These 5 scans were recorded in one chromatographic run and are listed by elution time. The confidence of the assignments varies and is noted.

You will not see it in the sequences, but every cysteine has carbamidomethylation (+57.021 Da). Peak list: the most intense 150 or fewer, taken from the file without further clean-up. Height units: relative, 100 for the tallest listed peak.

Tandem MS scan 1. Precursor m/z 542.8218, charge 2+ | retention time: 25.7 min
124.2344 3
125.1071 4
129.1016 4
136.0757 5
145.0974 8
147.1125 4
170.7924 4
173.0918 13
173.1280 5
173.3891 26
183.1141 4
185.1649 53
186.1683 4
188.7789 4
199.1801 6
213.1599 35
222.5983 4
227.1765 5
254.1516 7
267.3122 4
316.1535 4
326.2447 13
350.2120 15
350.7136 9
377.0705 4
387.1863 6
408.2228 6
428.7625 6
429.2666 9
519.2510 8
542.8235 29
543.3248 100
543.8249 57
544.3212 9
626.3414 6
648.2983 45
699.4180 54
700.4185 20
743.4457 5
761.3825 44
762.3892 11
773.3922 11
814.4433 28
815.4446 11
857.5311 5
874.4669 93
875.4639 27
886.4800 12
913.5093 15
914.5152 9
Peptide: not identified

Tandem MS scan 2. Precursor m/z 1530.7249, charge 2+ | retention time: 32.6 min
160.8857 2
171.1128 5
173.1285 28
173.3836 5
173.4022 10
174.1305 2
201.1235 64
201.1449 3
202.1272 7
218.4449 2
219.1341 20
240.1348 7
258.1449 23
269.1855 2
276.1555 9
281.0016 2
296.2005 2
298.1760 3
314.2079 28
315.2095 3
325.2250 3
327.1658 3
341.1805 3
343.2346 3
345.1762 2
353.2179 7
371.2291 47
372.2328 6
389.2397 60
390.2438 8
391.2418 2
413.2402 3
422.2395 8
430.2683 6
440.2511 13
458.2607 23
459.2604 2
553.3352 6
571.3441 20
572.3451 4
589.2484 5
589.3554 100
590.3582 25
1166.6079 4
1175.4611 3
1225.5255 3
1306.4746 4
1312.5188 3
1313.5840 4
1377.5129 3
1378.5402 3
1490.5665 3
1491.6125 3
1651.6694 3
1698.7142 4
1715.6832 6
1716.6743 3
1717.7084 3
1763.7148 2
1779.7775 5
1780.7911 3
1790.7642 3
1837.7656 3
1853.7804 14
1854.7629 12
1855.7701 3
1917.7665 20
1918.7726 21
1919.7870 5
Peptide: unknown

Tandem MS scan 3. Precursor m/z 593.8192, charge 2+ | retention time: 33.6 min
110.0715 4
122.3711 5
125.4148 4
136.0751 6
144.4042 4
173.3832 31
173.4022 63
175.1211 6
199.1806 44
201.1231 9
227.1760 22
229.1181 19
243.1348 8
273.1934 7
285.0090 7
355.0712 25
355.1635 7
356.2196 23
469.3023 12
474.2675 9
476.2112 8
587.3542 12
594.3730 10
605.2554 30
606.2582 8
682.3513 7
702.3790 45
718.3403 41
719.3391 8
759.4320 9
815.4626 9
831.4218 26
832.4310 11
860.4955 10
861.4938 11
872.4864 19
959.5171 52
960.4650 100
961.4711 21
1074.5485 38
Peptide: LLELAGKEGEQ
Conf.: 0.65
Other contenders: none
Interpreted peaks: 199.1806 a2, 227.1760 b2, 356.2196 b3, 469.3023 b4, 718.3403 y7, 719.3391 y7 M+1, 831.4218 y8, 832.4310 y8 M+1, 960.4650 y9, 961.4711 y9 M+1

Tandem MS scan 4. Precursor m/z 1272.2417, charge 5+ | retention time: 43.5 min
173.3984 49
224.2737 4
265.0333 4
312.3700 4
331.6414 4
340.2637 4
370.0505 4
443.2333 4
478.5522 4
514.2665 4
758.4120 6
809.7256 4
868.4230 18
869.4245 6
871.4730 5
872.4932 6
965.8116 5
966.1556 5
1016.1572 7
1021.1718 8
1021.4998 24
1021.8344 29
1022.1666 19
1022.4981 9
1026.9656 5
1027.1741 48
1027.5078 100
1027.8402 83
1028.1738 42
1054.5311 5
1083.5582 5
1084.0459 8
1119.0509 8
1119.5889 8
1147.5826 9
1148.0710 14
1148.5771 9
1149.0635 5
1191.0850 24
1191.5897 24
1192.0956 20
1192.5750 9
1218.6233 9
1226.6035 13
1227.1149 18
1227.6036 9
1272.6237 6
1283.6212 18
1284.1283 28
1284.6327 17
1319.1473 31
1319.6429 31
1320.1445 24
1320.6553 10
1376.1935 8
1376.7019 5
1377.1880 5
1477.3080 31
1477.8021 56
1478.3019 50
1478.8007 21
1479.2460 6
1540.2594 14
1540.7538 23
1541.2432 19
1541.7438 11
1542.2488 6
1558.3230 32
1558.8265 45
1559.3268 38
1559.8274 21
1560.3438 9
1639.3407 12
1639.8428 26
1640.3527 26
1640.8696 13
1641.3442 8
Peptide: unidentified

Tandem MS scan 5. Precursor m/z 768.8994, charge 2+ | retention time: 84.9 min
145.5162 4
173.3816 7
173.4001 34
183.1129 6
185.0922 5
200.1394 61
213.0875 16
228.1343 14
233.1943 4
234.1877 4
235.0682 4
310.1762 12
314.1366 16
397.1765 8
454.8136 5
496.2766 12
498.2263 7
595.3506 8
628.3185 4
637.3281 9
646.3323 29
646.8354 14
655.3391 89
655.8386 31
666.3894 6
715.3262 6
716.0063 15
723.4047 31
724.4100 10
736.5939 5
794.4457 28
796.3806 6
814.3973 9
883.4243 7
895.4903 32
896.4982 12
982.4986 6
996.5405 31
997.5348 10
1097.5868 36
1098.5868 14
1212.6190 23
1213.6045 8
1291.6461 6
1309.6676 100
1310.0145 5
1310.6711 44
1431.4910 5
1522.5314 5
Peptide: no peptide assigned

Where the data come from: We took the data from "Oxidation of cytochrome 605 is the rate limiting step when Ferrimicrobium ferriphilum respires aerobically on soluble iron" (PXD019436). The biological source of the sample is Ferrimicrobium acidiphilum DSM 19497. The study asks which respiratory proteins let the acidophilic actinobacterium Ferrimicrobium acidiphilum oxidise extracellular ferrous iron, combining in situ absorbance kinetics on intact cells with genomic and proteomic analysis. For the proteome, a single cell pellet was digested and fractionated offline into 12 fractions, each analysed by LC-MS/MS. Sample details: run type: fraction series; strain: DSM 19497; material: cells; fraction: basic reverse phase fraction 07. The digesting enzyme was trypsin. Instrument and fragmentation method: Orbitrap Fusion, HCD.